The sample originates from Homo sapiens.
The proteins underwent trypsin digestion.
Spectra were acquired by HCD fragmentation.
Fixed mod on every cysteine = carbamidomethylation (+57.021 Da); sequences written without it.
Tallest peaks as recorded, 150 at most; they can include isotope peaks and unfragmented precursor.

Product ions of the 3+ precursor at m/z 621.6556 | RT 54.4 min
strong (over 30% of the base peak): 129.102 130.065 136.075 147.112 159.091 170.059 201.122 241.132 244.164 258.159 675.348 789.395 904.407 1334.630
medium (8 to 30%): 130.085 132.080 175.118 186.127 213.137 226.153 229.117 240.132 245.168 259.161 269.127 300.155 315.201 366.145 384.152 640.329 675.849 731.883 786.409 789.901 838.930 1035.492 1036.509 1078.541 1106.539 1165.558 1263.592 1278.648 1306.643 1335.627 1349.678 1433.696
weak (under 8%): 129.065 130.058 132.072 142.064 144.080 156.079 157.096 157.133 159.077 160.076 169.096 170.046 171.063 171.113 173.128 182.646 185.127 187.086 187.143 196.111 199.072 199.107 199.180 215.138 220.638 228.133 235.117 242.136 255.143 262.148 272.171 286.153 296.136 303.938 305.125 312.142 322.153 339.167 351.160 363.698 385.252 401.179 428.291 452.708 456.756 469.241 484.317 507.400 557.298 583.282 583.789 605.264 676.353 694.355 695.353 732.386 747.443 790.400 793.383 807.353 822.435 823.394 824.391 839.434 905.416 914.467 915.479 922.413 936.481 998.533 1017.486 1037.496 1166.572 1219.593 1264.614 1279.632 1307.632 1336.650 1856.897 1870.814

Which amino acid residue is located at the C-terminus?
K = lysine.

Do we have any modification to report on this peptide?
No.

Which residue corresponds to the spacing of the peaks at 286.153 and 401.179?
The gap amounts to 115.026; the matching residue is aspartate (D) at residue mass 115.027.

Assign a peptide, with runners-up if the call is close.
WVDIALECERYLAPK
Confidence: firm

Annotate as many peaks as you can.
129.102  y1-H2O+
130.085  y1-NH3+
136.075  immonium Y
147.112  y1+
159.091  immonium W
226.153  y2-H2O+
244.164  y2+
245.168  y2+ isotope
258.159  a2+
259.161  a2+ isotope
286.153  b2+
300.155  internal-DIA
315.201  y3+
401.179  b3+
428.291  y4+
583.282  y9++
675.348  y11++
675.849  y11++ isotope
676.353  y11++ 2nd isotope
731.883  y12++
732.386  y12++ isotope
747.443  y6+
789.395  y13++
789.901  y13++ isotope
790.400  y13++ 2nd isotope
838.930  y14++
839.434  y14++ isotope
1036.509  y8+
1165.558  y9+
1166.572  y9+ isotope
1278.648  y10+
1349.678  y11+

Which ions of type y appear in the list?
y1, y2, y3, y4, y6, y8, y9, y10, y11, y12, y13 and y14.